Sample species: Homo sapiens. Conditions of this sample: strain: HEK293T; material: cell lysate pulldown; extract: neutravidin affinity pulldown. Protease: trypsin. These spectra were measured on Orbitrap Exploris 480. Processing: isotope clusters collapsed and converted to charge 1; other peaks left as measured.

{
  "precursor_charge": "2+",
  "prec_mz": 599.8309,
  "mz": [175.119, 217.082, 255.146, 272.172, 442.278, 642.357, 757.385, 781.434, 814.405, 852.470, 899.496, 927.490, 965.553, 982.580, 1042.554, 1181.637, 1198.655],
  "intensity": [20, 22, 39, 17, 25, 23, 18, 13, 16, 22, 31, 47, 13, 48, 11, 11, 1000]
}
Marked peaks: y1 175.119 | y2 272.172 | y4 442.278 | y6 642.357 | y9 982.580 | b2 217.082 | b7 757.385 | b8 814.405 | b9 927.490 | y2-NH3 255.146 | y7-NH3 781.434 | y8-NH3 852.470 | y9-NH3 965.553 | a9 899.496 | p 1198.655
Possible identities:
- SELARAEGIPR (0.99)
Theoretical neutral mass: 1197.6466 Da; Mass error: +0.6 ppm; Share of listed intensity explained: 98%; Bonds covered: 6 of 10; Neutral mass: 1197.647 Da; Specificity: one end was not made by the enzyme; Residues the ladder does not order: S1-E2, L3-R5, A6-E7